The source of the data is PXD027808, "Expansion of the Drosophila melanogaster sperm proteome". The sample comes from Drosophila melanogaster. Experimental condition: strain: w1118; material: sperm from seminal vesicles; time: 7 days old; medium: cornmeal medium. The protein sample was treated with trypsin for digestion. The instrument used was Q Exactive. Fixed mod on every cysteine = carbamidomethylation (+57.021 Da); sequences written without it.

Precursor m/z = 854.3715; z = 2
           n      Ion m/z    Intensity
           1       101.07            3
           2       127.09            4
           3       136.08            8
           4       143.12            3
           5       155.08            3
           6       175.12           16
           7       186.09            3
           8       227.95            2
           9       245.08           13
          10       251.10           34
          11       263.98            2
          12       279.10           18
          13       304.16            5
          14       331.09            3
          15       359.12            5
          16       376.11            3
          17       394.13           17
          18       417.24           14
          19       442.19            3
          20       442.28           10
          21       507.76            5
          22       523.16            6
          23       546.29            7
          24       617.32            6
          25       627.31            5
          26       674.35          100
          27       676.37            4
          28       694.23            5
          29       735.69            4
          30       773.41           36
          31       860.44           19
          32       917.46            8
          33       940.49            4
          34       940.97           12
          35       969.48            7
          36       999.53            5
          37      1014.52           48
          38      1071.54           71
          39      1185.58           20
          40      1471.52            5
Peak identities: y1 +R 175.12; y2 +E 304.16; y3 +L 417.24; y4 +E 546.29; y5 +A 617.32; y6 +G 674.35; y7 +V 773.41; y8 +S 860.44; y9 +G 917.46; y10 +P 1014.52; y10++ 507.76; y11 +G 1071.54; y12 +N 1185.58; b2 +DY 279.10; b3 +D 394.13; b4 +E 523.16; b6 +NG 694.23; b3-H2O 376.11; a2 251.10; int GP-CO 127.09; int GP 155.08; int DE 245.08; int DEN 359.12; immonium Y 136.08
Shortlist:
  DYDENGPGSVGAELER	90%
Molecular formula: C70H106N20O30
Explained intensity: 86%
Source protein: Dynein-1, subspecies f (Dhc98D, Q9VAV5)
Organism: Drosophila melanogaster
Precursor neutral mass: 1706.728 Da